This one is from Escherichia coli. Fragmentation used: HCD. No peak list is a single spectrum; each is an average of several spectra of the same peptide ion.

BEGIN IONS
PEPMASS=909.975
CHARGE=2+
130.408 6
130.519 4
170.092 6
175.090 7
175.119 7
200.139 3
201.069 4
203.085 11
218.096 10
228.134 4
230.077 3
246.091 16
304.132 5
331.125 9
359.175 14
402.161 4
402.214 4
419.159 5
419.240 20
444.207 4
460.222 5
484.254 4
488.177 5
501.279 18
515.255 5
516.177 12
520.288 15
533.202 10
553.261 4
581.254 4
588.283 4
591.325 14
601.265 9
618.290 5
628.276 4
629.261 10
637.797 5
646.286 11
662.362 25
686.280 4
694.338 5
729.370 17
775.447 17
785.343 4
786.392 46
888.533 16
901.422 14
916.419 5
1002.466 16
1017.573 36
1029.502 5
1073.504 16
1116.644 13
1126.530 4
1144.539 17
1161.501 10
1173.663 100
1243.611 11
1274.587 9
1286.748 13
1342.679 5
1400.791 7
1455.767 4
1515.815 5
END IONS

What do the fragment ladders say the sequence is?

The neutral mass calculated from the precursor m/z 909.975 and charge 2+ is 1817.935 Da.

The y ions, taken from the C-terminus, build up from water plus a proton (19.018):
y1 175.119: +156.101 = R
y3 419.240: +244.121 = a gap that fits F + P, or L/I + M (order open)
y4 520.288: +101.048 = T
y5 591.325: +71.037 = A
y6 662.362: +71.037 = A
y7 775.447: +113.085 = L/I
y8 888.533: +113.086 = L/I
y9 1017.573: +129.040 = E
y10 1116.644: +99.071 = V
y11 1173.663: +57.019 = G
y12 1286.748: +113.085 = L/I
y13 1400.791: +114.043 = N
y14 1515.815: +115.024 = D
From the last y ion to the whole peptide (MH+): 303.13 = a gap that fits M(+15.99) + R (order open)

b ions read from the N-terminal end; the starting point is a proton (1.007):
b2 203.085: +202.078 = a gap that fits A + M, or C + V, or D + S, or T + T (order open)
b3 304.132: +101.047 = T
b4 419.159: +115.027 = D
b5 533.202: +114.043 = N
b6 646.286: +113.084 = L/I

Putting the steps together: <gap 202.078>TDNLGVELLAAT<gap 244.121>R. This is not a full sequence. Leu and Ile weigh the same, so both are written L.

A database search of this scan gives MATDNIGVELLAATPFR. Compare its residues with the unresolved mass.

MA accounts for the 202.078 gap (calc. 202.078).
PF accounts for the 244.121 gap (calc. 244.121).
The whole peptide comes to 1817.935 Da, against 1817.935 measured.

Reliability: almost certain, 99%
Fragment annotation: 1173.66 -> y11, 1017.57 -> y9, 662.36 -> y6, 419.24 -> y3, 775.45 -> y7, 888.53 -> y8, 520.29 -> y4, 591.33 -> y5, 1286.75 -> y12, 1116.64 -> y10, 516.18 -> b5-NH3, 646.29 -> b6, 203.09 -> b2, 629.26 -> b6-NH3, 533.20 -> b5, 331.13 -> int. TDN, 175.12 -> y1, 175.09 -> a2, 1400.79 -> y13, 419.16 -> b4, 1515.82 -> y14, 304.13 -> b3, 618.29 -> a6, 686.28 -> b7-NH3, 785.34 -> b8-NH3, 628.28 -> b6-H2O, 402.21 -> y3-NH3, 228.13 -> int. NI, 444.21 -> int. TDNI, 402.16 -> int. ATDN, 230.08 -> int. DN, 200.14 -> int. NI-CO